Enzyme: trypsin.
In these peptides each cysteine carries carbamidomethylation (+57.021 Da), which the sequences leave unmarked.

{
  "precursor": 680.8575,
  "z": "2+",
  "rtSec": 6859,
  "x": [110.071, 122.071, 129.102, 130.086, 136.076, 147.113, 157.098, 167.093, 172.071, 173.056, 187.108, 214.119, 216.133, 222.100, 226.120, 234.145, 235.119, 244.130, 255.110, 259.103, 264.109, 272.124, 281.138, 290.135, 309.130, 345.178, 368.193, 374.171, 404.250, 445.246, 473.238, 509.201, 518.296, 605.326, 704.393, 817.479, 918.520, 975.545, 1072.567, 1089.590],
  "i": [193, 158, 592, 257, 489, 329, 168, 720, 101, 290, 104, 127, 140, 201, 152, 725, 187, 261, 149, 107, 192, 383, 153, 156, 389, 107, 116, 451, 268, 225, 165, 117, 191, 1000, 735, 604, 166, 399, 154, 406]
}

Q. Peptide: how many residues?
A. Residue count: 14.

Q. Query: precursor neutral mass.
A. Neutral mass = 2 × (m/z − 1.00728) = 1359.700 Da.

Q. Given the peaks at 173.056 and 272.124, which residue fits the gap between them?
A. The residue matching the gap of 99.068 is valine (V), residue mass 99.068.

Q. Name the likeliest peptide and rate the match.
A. N(+0.98)GVNGTLVSNGLSK
Confidence: 0.95
Could also be: none found

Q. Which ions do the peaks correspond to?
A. y1-H2O = 129.102 | y1-NH3 = 130.086 | y1 = 147.113 | int(GV) = 157.098 | int(NG) = 172.071 | b2 = 173.056 | int(VS) = 187.108 | int(VN) = 214.119 | y2-H2O = 216.133 | y2 = 234.145 | a3 = 244.130 | int(SNG) = 259.103 | b3 = 272.124 | y4 = 404.250 | y5 = 518.296 | y6 = 605.326 | y7 = 704.393 | y8 = 817.479 | y9 = 918.520 | y10 = 975.545 | y11-NH3 = 1072.567 | y11 = 1089.590